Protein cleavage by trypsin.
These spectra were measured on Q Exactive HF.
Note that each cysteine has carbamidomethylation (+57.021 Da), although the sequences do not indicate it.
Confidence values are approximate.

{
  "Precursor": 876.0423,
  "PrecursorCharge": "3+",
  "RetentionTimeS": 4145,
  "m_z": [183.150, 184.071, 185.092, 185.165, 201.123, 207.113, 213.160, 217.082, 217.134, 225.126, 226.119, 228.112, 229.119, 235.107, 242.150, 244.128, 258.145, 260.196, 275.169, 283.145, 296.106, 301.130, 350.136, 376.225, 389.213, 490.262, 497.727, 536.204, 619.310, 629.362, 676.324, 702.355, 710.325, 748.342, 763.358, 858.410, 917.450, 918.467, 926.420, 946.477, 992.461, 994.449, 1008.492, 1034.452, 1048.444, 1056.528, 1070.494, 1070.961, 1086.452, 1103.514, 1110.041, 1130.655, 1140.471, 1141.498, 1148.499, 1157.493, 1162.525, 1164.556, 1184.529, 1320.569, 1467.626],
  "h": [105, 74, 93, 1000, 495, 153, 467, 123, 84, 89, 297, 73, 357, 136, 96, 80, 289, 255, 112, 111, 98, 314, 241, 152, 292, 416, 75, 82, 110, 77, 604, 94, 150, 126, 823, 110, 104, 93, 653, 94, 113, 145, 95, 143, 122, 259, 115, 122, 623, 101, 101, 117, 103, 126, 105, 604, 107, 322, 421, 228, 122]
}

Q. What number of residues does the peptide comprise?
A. Residues: 22.

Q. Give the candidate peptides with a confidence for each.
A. VIYADGEYTM[Oxidation]FYACYSGETNQK (very strong, 99%)

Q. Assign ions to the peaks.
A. 185.165 a2 | 763.358 y7 | 926.420 y8 | 1086.452 y9 | 676.324 y6 | 1157.493 y10 | 213.160 b2 | 490.262 y4 | 389.213 y3 | 258.145 y2-NH3 | 350.136 internal-YAD | 1320.569 y11 | 207.113 internal-YA-CO | 376.225 b3 | 994.449 b9-H2O | 235.107 internal-YA | 1141.498 b10-H2O | 748.342 b7 | 1467.626 y12 | 275.169 y2 | 619.310 b6 | 1140.471 y10-NH3

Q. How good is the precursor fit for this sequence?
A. theoretical_mz=876.0419; error=+0.4 ppm.